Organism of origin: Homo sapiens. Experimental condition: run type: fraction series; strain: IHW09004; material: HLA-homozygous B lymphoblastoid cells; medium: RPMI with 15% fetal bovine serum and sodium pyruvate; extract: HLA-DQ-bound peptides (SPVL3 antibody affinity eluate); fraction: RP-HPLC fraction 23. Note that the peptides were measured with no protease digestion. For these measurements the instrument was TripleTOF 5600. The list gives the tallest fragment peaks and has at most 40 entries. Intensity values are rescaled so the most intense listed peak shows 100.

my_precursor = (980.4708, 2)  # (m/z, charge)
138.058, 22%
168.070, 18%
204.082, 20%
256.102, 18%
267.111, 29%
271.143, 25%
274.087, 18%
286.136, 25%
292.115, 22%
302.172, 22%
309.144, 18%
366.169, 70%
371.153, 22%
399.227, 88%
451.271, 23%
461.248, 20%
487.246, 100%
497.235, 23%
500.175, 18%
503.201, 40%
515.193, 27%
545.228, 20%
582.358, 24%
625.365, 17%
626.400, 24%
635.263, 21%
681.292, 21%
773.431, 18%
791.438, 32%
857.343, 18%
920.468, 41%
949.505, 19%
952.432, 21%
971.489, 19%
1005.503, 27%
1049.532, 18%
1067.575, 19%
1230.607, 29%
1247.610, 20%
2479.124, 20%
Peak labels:
267.11,b2+
366.17,b3+
461.25,b4-H2O+
503.20,y5+
773.43,b7-H2O+
791.44,b7+
920.47,b8+
971.49,p-H2O++
1049.53,b9-H2O+
1067.58,b9+
1230.61,b10+
Putative peptide: EHVIIQAEFYLNPDQSG
ID confidence: probable
Mods: none
Chemical formula: C88H130N22O29
Error: -5.3 ppm
Intensity explained: 30%
Source protein: HLA class II histocompatibility antigen, DR alpha chain (HLA-DRA, P01903)
Organism: Homo sapiens
Precursor neutral mass: 1958.927 Da
Order not shown by the fragments: E1-H2, I4-A7, L11-N12, P13-G17